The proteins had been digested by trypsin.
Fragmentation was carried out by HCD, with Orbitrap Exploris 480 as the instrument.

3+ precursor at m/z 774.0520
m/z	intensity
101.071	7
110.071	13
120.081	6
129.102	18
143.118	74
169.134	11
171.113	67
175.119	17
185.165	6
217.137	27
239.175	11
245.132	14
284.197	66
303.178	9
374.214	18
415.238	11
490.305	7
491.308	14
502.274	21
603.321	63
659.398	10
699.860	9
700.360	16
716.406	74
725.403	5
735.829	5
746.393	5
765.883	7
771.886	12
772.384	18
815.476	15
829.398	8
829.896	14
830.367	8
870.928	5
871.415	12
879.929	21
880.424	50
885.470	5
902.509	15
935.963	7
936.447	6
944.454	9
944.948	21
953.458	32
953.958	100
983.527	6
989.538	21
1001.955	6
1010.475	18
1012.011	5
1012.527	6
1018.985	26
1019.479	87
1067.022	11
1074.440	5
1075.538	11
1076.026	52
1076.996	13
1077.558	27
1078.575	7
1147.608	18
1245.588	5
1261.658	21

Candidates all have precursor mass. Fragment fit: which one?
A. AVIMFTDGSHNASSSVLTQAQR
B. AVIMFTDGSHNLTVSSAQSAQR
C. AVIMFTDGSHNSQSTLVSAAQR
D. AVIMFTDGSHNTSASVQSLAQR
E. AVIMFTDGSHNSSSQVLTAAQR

Candidate A.

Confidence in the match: firm, 99%
Explained peaks:
imm(Q): 101.071
imm(H): 110.071
imm(F): 120.081
a2: 143.118
b2: 171.113
y1: 175.119
internal IM-CO: 217.137
internal IM: 245.132
b3: 284.197
y2: 303.178
y3: 374.214
b4: 415.238
y4: 502.274
y5: 603.321
y13++: 699.860
y6: 716.406
y15++: 771.886
y15++ isotope: 772.384
y7: 815.476
y16++: 829.398
y16++ isotope: 829.896
y17-NH3++: 871.415
y17++: 879.929
y8: 902.509
y18-H2O++: 944.454
y18-NH3++: 944.948
y18++: 953.458
y9: 989.538
y19++: 1018.985
y11: 1147.608
y12: 1261.658